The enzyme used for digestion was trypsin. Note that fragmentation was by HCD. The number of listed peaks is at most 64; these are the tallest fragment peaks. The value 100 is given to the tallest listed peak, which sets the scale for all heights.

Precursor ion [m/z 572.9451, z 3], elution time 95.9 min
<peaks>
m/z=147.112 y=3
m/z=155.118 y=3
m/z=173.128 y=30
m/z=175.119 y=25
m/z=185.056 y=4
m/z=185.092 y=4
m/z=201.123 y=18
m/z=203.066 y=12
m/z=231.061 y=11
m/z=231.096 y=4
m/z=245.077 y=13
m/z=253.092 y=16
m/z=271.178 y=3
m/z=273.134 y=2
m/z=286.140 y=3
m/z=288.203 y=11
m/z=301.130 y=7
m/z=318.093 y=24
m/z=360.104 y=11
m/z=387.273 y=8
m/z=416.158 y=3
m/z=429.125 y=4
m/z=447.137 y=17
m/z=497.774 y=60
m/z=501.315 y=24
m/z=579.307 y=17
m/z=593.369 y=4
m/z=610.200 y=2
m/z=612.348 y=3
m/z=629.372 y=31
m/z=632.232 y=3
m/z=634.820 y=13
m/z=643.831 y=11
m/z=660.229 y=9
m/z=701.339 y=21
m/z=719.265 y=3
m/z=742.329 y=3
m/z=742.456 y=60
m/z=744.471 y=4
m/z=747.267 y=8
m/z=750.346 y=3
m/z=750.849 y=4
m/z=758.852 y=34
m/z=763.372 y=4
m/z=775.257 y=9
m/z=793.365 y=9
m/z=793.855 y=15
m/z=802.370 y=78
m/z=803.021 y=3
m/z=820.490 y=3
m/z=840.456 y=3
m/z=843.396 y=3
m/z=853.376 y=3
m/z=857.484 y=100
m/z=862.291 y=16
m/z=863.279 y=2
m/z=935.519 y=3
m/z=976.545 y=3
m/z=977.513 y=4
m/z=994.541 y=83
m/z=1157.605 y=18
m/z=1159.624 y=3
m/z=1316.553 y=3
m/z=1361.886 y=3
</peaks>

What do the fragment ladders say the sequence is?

With a charge of 3+, the precursor at m/z 572.9451 amounts to 1715.813 Da as a neutral molecule.

y ladder (C-terminus first), start = water + proton (19.018):
y1 175.119: +156.101 = R
y2 288.203: +113.084 = L/I
y3 387.273: +99.070 = V
y4 501.315: +114.042 = N
y5 629.372: +128.057 = Q
y6 742.456: +113.084 = L/I
y7 857.484: +115.028 = D
y8 994.541: +137.057 = H
y9 1157.605: +163.064 = Y
Step from the final y ion to the whole peptide (MH+): 559.22 = a stretch of undetermined residues

Combined: [gap 559.22]YHDLQNVLR. These steps give only the mass of each gap. Read L as L or I.

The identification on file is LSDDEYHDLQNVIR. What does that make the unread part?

LSDDE weighs 559.213, for the gap of 559.22.
The peptide's calculated mass is 1715.811 Da.

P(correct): 0.99
Peak labels:
y7	857.484
y8	994.541
y13++	802.370
y8++	497.774
y6	742.456
y12++	758.852
y5	629.372
a2	173.128
y1	175.119
y4	501.315
internal SDD	318.093
y11++	701.339
y9	1157.605
b2	201.123
y9++	579.307
internal SDDE	447.137
internal HD	253.092
y13-NH3++	793.855
internal DE	245.077
y10-H2O++	634.820
internal SD	203.066
y2	288.203
internal DDE	360.104
y10++	643.831
internal DD	231.061
y13-H2O++	793.365
y3	387.273
internal YH	301.130
y12-NH3++ iso1	750.849
y8-NH3	977.513
internal SD-H2O	185.056
y7-NH3	840.456
y12-NH3++	750.346
internal YHD	416.158
y2-NH3	271.178
y5-NH3	612.348
internal YH-CO	273.134